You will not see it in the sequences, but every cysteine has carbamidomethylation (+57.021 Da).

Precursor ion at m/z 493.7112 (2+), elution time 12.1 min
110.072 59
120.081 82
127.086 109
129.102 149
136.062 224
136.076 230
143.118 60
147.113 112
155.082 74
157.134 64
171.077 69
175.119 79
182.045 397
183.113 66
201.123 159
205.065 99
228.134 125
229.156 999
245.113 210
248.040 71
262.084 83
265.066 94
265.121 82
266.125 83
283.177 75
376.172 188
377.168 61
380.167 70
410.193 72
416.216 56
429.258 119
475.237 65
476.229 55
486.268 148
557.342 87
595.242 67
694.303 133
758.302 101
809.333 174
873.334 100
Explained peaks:
- y1 +K, 147.113
- y5, 595.242
- y6 +Y, 758.302
- y7 +D, 873.334
- y1-H2O, 129.102
- y4-CH4SO, 416.216
- y6-CH4SO, 694.303
- y7-CH4SO, 809.333
- a2, 201.123
- imm Y, 136.076
Top hit: IDYDDM[Oxidation]AK
Match probability: 0.90
PTMs: oxidation on M6
Formula: C41H63N9O17S
Theoretical neutral mass: 985.4063 Da
Error: +1.6 ppm
Backbone bonds with an ion: 4 of 7
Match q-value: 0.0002
Observed mass: 985.408 Da

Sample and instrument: The sample was digested using trypsin. Tandem mass spectra were obtained on Orbitrap Exploris 240 by means of HCD fragmentation.